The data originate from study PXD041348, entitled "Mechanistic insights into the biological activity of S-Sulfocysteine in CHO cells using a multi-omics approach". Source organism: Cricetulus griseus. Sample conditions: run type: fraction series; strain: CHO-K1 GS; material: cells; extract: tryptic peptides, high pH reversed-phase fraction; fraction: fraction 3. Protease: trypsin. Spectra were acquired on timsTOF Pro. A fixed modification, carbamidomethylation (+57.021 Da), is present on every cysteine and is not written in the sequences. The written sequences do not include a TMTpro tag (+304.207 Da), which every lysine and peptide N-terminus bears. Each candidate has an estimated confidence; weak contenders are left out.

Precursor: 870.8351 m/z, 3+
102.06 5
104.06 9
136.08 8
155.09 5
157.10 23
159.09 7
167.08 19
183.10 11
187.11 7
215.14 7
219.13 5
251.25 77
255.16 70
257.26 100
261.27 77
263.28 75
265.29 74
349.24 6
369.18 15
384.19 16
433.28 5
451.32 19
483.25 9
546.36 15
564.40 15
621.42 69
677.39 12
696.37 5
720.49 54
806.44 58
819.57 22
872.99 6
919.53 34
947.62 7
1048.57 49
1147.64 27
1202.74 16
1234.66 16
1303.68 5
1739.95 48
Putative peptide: QLMELEVSSSPSAQVVGLK
Confidence in the match: 0.90
Mods: only the fixed ones | Calculated monoisotopic mass: 2609.4595 Da | Bond coverage: 15 of 18 | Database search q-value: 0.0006 | Taxon: Cricetulus griseus
Labelled peaks: 104.06 is imm. M, 384.19 is internal PSAQ, 433.28 is b1, 451.32 is y1, 483.25 is internal PSAQV, 546.36 is b2, 564.40 is y2, 621.42 is y3, 677.39 is b3, 720.49 is y4, 806.44 is b4, 819.57 is y5, 919.53 is b5, 947.62 is y6, 1048.57 is b6, 1147.64 is b7, 1202.74 is y9, 1234.66 is b8, 1303.68 is b9-H2O